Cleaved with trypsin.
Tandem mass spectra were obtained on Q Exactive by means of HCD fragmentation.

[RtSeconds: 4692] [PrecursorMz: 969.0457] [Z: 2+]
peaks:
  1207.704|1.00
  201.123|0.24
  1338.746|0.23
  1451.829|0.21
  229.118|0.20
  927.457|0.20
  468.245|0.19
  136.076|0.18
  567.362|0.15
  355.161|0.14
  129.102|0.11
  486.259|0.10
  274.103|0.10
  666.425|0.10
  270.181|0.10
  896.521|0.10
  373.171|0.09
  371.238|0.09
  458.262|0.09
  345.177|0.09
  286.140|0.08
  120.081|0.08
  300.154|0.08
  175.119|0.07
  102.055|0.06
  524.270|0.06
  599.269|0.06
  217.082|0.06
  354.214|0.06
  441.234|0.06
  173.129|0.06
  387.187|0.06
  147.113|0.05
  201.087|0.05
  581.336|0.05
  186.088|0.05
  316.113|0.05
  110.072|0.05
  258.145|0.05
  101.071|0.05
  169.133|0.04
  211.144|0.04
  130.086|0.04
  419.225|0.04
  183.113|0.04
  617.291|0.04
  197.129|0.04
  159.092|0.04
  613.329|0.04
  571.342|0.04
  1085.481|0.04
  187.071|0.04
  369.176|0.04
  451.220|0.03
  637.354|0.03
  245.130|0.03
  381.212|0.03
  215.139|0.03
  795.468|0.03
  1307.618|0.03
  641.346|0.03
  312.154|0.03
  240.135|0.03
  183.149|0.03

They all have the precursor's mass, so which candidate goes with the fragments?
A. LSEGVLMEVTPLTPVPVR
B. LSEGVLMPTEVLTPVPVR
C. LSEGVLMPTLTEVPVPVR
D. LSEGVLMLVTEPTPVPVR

C: LSEGVLMPTLTEVPVPVR.

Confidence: 99%
Interpreted peaks:
102.055 immonium E
169.133 internal-VP-CO
173.129 a2
175.119 y1
183.113 b2-H2O
187.071 internal-EG
197.129 internal-VP
201.123 b2
215.139 internal-TL
217.082 internal-SE
229.118 internal-EV
245.130 internal-LM
270.181 internal-GVL
274.103 internal-SEG
286.140 internal-EGV
312.154 b3-H2O
354.214 y3-NH3
369.176 b4-H2O
371.238 y3
373.171 internal-SEGV
387.187 b4
458.262 a5
468.245 b5-H2O
486.259 b5
567.362 y5
581.336 b6-H2O
666.425 y6
795.468 y7
896.521 y8
1207.704 y11
1338.746 y12
1451.829 y13